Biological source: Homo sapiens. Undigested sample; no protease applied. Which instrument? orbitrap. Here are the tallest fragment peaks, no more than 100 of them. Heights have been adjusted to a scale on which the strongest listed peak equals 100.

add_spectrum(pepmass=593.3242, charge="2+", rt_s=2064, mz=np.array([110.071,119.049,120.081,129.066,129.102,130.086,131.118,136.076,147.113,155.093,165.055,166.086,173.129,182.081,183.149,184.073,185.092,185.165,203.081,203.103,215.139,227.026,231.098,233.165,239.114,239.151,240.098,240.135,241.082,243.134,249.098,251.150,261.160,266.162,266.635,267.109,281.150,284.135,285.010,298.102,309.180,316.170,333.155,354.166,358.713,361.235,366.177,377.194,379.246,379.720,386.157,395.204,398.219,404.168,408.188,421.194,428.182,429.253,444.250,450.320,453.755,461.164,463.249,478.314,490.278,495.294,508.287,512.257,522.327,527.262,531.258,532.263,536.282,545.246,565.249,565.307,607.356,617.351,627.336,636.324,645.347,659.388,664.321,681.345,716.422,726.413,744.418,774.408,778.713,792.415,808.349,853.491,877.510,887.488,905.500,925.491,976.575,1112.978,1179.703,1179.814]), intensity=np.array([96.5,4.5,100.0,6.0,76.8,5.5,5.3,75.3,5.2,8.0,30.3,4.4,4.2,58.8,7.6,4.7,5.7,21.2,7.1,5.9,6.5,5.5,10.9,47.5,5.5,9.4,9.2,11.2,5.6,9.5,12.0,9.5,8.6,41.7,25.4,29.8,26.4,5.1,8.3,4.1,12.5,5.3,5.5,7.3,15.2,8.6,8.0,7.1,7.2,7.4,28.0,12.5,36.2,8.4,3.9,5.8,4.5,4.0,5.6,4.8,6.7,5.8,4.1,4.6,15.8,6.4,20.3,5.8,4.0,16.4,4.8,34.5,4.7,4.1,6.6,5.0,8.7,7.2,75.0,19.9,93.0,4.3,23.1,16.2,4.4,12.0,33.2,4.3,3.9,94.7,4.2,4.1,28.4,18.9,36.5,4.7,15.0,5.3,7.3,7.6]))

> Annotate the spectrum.
  182.081 y1 +Y
  281.150 y2 +V
  522.327 y4 +KI
  659.388 y5 +H
  925.491 y7 +HE
  463.249 y7 2+
  261.160 b2 +FL
  398.219 b3 +H
  527.262 b4 +E
  664.321 b5 +H
  792.415 b6 +K
  905.500 b7 +I
  774.408 b6-H2O
  887.488 b7-H2O
  444.250 b7-H2O 2+
  233.165 a2
  636.324 a5
  877.510 a7
  377.194 EHK-H2O internal
  379.246 HKI internal
  386.157 HEH-H2O internal
  395.204 EHK internal
  404.168 HEH internal
  478.314 HKIV internal
  508.287 EHKI internal
  532.263 HEHK internal
  110.071 imm. H
  120.081 imm. F
  136.076 imm. Y

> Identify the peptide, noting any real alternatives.
FLHEHKIVY
P(correct): 0.99

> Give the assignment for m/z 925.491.
Ion y7 is the peak at m/z 925.491: the last 7 residues (HEHKIVY), charge 1+.

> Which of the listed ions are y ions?
y1, y2, y4, y5 and y7.